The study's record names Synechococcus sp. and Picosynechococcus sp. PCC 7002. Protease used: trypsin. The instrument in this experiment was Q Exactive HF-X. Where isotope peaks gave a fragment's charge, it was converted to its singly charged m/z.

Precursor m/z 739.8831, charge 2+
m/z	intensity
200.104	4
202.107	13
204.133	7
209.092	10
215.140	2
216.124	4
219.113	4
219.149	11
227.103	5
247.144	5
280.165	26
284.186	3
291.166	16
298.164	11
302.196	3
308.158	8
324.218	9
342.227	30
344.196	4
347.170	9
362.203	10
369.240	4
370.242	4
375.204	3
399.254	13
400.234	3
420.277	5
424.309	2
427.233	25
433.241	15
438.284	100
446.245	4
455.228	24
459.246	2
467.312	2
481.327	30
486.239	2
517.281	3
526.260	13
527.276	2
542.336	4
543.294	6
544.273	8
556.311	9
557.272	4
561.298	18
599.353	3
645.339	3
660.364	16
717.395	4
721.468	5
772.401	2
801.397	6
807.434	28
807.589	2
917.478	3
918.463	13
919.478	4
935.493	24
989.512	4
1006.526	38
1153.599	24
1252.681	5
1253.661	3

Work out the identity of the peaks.
204.133 y2, 291.166 y3, 362.203 y4, 433.241 y5, 561.298 y6, 660.364 y7, 807.434 y8, 935.493 y9, 1006.526 y10, 1153.599 y11, 1252.681 y12, 227.103 b2, 544.273 b5, 918.463 b8, 344.196 y4-18, 543.294 y6-18, 917.478 y9-18, 459.246 y9-18^2+, 989.512 y10-17, 209.092 b2-18, 308.158 b3-18, 455.228 b4-18, 526.260 b5-18, 801.397 b7-18, 200.104 internal-AQ, 219.113 internal-FA, 219.149 internal-VF-28, 247.144 internal-VF, 347.170 internal-FAQ, 375.204 internal-QFV

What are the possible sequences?
#1 EPVFAQFVQAASGK | 0.99

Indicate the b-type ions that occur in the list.
b2, b5 and b8.

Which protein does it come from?
Photosystem I P700 chlorophyll a apoprotein A2 (psaB, P17155, Picosynechococcus sp.), residues 456 to 469 (shared; other genes: 1).